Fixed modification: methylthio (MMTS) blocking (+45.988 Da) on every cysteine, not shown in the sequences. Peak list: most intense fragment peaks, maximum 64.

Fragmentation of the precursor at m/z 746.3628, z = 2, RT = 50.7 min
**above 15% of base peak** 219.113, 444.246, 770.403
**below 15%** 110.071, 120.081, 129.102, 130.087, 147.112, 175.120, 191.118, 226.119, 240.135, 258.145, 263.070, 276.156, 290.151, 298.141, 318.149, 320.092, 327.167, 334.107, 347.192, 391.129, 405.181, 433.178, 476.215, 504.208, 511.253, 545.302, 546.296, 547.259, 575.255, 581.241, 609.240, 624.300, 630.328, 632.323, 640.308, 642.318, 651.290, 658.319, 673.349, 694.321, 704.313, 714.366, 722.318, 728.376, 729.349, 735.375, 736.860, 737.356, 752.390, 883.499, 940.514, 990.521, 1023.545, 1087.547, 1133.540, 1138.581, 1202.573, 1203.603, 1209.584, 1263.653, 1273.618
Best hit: FAADM[+15.9949]GIPQTPAEK (firm, 99%)
Modifications: oxidation on M5
Molecular formula: C65H102N16O22S
Monoisotopic mass: 1490.7075 Da
Matched intensity: 84%
Cleavages seen: 12 of 13
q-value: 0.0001
Source protein: Isoaspartyl peptidase/L-asparaginase (Asrgl1, Q8VI04)
Protein positions: 148-161
Stretches of unproven order: F1-A2
What each peak is:
immonium F: 120.081
y1-H2O: 129.102
y1-NH3: 130.087
y1: 147.112
a2: 191.118
b2: 219.113
int. PQ: 226.119
y2-H2O: 258.145
int. DM[+15.9949]: 263.070
y2: 276.156
b3: 290.151
int. PAE: 298.141
int. M[+15.9949]GI: 318.149
int. DM[+15.9949]G: 320.092
int. PQT: 327.167
int. ADM[+15.9949]: 334.107
y3: 347.192
int. ADM[+15.9949]G: 391.129
b4: 405.181
int. DM[+15.9949]GI: 433.178
y4: 444.246
y5: 545.302
a6: 581.241
b6: 609.240
int. PQTPAE: 624.300
b7-CH4SO: 658.319
y6: 673.349
a7: 694.321
b7-H2O: 704.313
parent-CH4SO^2+: 714.366
b7: 722.318
parent-H2O^2+: 737.356
y7-H2O: 752.390
y7: 770.403
y8: 883.499
y9: 940.514
y10-CH4SO: 1023.545
y10: 1087.547
y11-CH4SO: 1138.581
y11: 1202.573
y12: 1273.618

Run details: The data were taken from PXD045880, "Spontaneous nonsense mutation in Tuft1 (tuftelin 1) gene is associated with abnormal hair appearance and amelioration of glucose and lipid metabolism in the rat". organism=Rattus norvegicus. Sample details: strain: BXH6 recombinant inbred; material: liver; genotype: Tuft1 nonsense mutant. Peptides were produced with trypsin as the protease. Setup: Orbitrap Exploris 480, HCD.